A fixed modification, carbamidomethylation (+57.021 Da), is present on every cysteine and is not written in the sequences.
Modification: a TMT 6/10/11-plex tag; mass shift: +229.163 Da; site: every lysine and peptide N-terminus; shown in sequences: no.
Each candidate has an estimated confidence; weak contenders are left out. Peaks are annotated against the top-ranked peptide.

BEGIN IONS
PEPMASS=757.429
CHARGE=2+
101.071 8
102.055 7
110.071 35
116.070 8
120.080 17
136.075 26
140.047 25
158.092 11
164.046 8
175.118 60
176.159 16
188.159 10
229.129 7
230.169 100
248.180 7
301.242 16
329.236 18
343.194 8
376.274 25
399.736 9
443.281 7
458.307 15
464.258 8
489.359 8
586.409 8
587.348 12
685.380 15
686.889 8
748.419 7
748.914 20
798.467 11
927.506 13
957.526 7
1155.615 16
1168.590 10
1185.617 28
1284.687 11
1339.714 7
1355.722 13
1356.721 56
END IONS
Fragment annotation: 175.118: y1, 458.307: y4, 587.348: y5, 957.526: y8, 1185.617: y10, 329.236: b1, 443.281: b2, 685.380: b4, 798.467: b5, 927.506: b6, 1155.615: b8, 158.092: y1-17, 229.129: y2-17, 1168.590: y10-17, 301.242: a1, 748.419: prec-18^2, 748.914: prec-17^2, 101.071: Imm-Q, 102.055: Imm-E, 230.169: tag ion
Possible peptides: {"VNNQLEEVLAR": "confident, 99%"}
Modifications: only the fixed ones
Calculated mass: 1512.8463 Da
Backbone bonds with an ion: 9 of 10
Protein match: Steroid 21-hydroxylase (NEMVEDRAFT_v1g234969, A7S5T4)
Position in protein: 145-155
Protein's organism: Nematostella vectensis
Order taken from the database: L9-A10

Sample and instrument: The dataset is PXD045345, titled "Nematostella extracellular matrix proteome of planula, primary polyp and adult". The sample is from Nematostella vectensis. Conditions of this sample: material: decellularized mesoglea (extracellular matrix). Digested with trypsin. The mass spectrometer used for acquisition was Q Exactive.